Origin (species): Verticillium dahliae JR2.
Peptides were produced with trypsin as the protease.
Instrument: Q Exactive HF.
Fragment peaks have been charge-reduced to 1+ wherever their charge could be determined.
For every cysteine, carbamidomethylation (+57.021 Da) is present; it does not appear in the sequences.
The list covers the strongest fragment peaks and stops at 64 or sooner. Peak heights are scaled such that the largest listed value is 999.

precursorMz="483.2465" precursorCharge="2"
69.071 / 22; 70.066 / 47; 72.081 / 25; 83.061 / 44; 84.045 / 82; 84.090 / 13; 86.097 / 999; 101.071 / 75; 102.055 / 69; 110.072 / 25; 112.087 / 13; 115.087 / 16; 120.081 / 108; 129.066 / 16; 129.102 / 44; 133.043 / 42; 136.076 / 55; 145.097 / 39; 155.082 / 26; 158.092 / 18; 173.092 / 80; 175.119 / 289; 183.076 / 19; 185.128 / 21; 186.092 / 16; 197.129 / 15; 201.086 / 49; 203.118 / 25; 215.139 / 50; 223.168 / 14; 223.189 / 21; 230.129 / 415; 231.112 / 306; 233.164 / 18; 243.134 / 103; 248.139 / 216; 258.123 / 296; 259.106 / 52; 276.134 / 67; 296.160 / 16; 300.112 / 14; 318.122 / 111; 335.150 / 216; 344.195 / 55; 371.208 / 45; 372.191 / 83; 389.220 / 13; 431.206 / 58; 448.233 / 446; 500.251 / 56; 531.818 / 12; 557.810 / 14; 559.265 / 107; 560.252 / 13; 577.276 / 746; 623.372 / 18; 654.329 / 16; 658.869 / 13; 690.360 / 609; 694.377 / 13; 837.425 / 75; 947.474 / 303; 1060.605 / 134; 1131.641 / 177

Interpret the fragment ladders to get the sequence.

In neutral form, the 2+ precursor at m/z 483.2465 has a mass of 964.478 Da.

Series: y; read from: C-terminus; start: water plus a proton (19.018):
y1 175.119: +156.101 = R
y2 335.150: +160.031 = C(+57.02)
y3 448.233: +113.083 = L/I
y4 577.276: +129.043 = E
y5 690.360: +113.084 = L/I
y6 837.425: +147.065 = F
MH+ minus the last y ion: 128.06 = Q

b series, N-terminal end first, starting from the mass of a proton (1.007):
b2 276.134: +275.127 = a gap that fits F + Q, or K + M(+15.99) (order open)
b3 389.220: +113.086 = L/I

The spectrum matches QFIEICR, whose calculated mass is 964.480 Da. Caveat: nothing in these steps tells L from I.

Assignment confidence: 99%
Labelled peaks: 84.045 (Imm-E-H2O), 86.097 (Imm-L/I), 101.071 (a1), 102.055 (Imm-E), 112.087 (Imm-R-NH3), 120.081 (Imm-F), 133.043 (Imm-C(cam)), 158.092 (y1-NH3), 175.119 (y1), 215.139 (int. IE-CO), 243.134 (int. IE), 248.139 (a2), 258.123 (b2-H2O), 259.106 (b2-NH3), 276.134 (b2), 318.122 (y2-NH3), 335.150 (y2), 371.208 (b3-H2O), 372.191 (b3-NH3), 389.220 (b3), 431.206 (y3-NH3), 448.233 (y3), 500.251 (b4-H2O), 559.265 (y4-H2O), 560.252 (y4-NH3), 577.276 (y4), 690.360 (y5), 837.425 (y6)